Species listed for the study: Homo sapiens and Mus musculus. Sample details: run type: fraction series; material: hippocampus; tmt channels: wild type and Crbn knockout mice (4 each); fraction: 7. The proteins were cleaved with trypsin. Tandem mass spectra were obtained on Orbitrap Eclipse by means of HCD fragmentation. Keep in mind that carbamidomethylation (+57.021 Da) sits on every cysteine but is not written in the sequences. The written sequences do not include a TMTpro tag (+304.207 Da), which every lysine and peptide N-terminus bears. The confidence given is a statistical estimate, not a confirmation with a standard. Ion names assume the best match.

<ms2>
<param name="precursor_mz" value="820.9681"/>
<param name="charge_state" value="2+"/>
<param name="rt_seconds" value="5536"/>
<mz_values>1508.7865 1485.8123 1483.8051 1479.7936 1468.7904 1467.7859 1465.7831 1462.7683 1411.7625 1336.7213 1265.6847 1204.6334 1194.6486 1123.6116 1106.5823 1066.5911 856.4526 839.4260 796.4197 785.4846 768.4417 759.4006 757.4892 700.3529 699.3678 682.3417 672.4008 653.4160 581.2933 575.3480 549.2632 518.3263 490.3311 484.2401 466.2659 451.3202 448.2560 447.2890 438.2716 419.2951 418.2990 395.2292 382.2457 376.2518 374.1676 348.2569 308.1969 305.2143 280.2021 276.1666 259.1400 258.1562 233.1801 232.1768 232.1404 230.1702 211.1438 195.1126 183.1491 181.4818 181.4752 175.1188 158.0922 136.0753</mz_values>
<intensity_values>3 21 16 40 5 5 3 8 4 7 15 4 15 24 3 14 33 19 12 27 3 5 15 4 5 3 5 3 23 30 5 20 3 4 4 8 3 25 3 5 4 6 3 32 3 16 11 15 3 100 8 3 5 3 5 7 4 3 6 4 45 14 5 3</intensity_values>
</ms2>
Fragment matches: 175.12 (y1); 276.17 (y2); 549.26 (y5); 759.40 (y7); 856.45 (y8); 1066.59 (y10); 1123.61 (y11); 1194.65 (y12); 1265.68 (y13); 376.25 (b1); 447.29 (b2); 518.33 (b3); 575.35 (b4); 672.40 (b5); 785.48 (b6); 158.09 (y1-NH3); 258.16 (y2-H2O); 259.14 (y2-NH3); 374.17 (y3-NH3); 839.43 (y8-NH3); 1106.58 (y11-NH3); 348.26 (a1); 419.30 (a2); 490.33 (a3); 757.49 (a6); 183.15 (int(PL-CO)); 195.11 (int(PP)); 211.14 (int(PL)); 308.20 (int(PLP)); 395.23 (int(PPIS)); 466.27 (int(PPISA)); 484.24 (int(PISAD)); 581.29 (int(PPISAD)); 305.21 (tag ion)
Putative peptide: AAAGPLPPISADTR, 99%
Chemical formula: C66[13C]7H122N18[15N]2O22
Calculated monoisotopic mass: 1639.9218 Da
Error: -0.1 ppm
Matched intensity: 68%
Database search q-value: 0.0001
Measured neutral mass: 1639.922 Da